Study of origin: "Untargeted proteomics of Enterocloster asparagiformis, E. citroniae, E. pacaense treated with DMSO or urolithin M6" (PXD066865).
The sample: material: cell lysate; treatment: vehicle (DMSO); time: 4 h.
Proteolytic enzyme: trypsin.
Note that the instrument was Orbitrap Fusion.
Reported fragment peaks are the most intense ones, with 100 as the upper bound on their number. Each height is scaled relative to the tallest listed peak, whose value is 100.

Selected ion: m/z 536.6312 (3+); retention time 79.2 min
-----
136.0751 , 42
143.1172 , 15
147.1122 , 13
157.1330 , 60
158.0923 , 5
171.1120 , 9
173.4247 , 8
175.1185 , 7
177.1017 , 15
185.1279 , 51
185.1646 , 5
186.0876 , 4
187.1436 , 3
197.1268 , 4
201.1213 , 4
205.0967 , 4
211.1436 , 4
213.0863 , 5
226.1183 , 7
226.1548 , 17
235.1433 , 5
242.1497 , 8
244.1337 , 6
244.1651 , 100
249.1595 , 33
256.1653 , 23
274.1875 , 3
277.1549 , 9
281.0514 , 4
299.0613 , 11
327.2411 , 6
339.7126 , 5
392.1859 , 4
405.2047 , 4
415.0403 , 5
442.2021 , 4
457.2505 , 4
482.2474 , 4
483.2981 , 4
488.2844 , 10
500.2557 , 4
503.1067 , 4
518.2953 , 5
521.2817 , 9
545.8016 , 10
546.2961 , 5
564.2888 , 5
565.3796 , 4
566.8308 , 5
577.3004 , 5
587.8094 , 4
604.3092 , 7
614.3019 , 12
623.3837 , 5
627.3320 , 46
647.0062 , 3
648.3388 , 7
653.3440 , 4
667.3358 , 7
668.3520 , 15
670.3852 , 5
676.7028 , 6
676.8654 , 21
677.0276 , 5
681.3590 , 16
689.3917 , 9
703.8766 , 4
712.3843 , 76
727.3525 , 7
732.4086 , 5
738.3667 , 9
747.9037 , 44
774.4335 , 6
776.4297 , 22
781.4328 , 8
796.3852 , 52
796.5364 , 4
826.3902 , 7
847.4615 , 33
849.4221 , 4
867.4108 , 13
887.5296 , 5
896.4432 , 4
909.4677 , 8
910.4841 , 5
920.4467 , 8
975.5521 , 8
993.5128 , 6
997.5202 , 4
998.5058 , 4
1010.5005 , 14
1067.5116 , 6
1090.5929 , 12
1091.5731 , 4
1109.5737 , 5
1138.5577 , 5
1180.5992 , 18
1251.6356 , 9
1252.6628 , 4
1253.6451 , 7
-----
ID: LAAVYDKASGQFIPK (99%)
Molecular formula: C75H118N18O21
Share of listed intensity explained: 57%
Backbone bonds with an ion: 12 of 14
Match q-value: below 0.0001
Protein: Nicotinate phosphoribosyltransferase (pncB, C0D3Q3)
Position in protein: 334-348
Taxon: [Clostridium] asparagiforme
Observed mass: 1606.872 Da
Order taken from the database: G10-F12
Peak identities:
244.1651 → y2
712.3843 → y13 2+
157.1330 → a2
185.1279 → b2
627.3320 → y11 2+
747.9037 → y14 2+
136.0751 → Y immonium
847.4615 → y8
256.1653 → b3
776.4297 → y7
676.8654 → y12 2+
226.1548 → y2-H2O
668.3520 → y12-NH3 2+
143.1172 → internal-AV-CO
147.1122 → y1
1090.5929 → y10
545.8016 → y10 2+
488.2844 → y9 2+
171.1120 → internal-AV
689.3917 → y6
1251.6356 → b12
975.5521 → y9
242.1497 → internal-AAV
1253.6451 → y11
158.0923 → internal-GQ-CO
518.2953 → b5
703.8766 → y13-NH3 2+
211.1436 → internal-IP
186.0876 → internal-GQ